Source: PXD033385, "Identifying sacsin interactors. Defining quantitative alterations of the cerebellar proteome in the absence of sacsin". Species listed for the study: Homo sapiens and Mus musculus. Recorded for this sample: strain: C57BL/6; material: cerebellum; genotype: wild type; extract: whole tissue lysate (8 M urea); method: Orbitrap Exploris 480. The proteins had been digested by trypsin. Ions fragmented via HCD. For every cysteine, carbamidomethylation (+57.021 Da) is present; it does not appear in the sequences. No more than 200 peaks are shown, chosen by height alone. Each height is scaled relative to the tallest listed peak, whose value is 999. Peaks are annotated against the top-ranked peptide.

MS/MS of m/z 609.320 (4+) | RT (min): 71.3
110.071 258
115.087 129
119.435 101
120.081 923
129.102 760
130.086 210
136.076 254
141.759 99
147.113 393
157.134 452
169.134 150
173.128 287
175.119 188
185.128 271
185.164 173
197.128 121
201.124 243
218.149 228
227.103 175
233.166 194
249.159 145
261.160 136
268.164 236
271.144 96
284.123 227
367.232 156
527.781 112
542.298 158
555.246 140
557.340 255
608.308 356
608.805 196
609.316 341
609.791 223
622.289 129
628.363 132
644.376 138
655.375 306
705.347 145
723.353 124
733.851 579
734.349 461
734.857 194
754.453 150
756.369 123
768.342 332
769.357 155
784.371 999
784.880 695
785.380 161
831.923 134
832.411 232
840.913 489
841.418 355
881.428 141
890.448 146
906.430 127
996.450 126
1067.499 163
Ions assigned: none
What it could be: no confident match